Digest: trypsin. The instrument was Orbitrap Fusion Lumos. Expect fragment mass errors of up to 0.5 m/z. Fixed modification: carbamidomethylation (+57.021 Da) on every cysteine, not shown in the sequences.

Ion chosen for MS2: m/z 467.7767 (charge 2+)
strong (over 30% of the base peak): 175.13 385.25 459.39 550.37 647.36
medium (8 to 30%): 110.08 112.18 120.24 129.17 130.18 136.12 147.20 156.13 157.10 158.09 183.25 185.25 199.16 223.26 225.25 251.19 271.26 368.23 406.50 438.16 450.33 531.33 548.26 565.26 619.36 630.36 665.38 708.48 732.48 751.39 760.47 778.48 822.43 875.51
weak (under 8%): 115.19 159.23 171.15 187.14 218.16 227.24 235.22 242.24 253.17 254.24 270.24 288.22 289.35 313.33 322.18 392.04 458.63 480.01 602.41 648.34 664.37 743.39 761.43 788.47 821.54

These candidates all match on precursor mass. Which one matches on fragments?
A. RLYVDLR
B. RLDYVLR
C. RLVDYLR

The answer is B.

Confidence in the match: 0.99
Ions assigned: {"y1": 175.13, "y2": 288.22, "y4": 550.37, "y5": 665.38, "y6": 778.48, "b3": 385.25, "b4": 548.26, "b5": 647.36, "b6": 760.47, "y1-H2O": 157.10, "b2-NH3": 253.17, "b3-NH3": 368.23, "b4-NH3": 531.33, "b5-NH3": 630.36, "b6-NH3": 743.39, "a1": 129.17, "a2": 242.24, "a5": 619.36, "a6": 732.48, "Imm-Y": 136.12}